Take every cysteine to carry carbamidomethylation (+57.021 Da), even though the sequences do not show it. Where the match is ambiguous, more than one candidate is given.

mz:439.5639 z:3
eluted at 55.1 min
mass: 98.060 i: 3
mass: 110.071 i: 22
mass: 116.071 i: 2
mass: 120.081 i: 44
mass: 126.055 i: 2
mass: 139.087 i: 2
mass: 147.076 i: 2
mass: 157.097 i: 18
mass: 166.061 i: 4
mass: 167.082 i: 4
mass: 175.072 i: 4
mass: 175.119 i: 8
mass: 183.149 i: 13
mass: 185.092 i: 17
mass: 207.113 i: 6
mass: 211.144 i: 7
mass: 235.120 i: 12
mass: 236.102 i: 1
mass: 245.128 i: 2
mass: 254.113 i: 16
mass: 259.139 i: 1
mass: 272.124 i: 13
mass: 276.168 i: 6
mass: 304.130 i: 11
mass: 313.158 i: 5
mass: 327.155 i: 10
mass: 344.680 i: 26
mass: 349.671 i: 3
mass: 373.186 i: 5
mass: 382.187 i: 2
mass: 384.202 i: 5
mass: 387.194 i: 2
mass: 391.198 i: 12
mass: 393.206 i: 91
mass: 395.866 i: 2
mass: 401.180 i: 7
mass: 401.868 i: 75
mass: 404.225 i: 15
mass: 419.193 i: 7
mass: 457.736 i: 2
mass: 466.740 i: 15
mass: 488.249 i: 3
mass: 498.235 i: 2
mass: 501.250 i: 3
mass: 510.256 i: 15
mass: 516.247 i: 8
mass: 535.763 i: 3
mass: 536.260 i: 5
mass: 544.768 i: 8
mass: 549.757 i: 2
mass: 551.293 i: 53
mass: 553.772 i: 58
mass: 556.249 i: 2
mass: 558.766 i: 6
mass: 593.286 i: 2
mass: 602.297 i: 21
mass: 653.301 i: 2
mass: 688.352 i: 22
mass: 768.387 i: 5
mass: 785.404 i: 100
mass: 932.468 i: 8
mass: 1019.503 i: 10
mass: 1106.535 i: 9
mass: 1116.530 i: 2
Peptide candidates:
#1 LPSSFPHFQTR [high]
Molecular formula: C61H89N17O16 | Mass error: +1.9 ppm | Explained intensity: 87% | Cleavages seen: 10 of 10 | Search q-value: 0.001 | Organism: Craspedostauros australis | Observed mass: 1315.670 Da | Order not fixed by the main ion series: none
Ions assigned:
y6	785.40
y6^2	393.21
y10^3	401.87
y9^2	553.77
y4	551.29
F immonium	120.08
y5^2	344.68
y5	688.35
H immonium	110.07
y10^2	602.30
int(PS-28)	157.10
int(PS)	185.09
int(PSS-18)	254.11
y8^2	510.26
y7^2	466.74
y3	404.23
int(PSS)	272.12
a2	183.15
int(PH)	235.12
y8	1019.50
y9	1106.54
y7	932.47
y1	175.12
y9-18^2	544.77
int(PSSFP)	516.25
int(PSSF)	419.19
b2	211.14
y2	276.17
y6-18^2	384.20
int(SS)	175.07
int(PS-18)	167.08
y8-18^2	501.25
int(FPH)	382.19
y7-18^2	457.74
y3-17	387.19
int(SS-28)	147.08
int(PSSFPH)	653.30
int(FP)	245.13
y2-17	259.14

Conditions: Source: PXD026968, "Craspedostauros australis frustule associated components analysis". Sample origin: Craspedostauros australis. Conditions of this sample: material: frustule (cell wall) extract. Digestion protease: trypsin. Instrument = Q Exactive HF.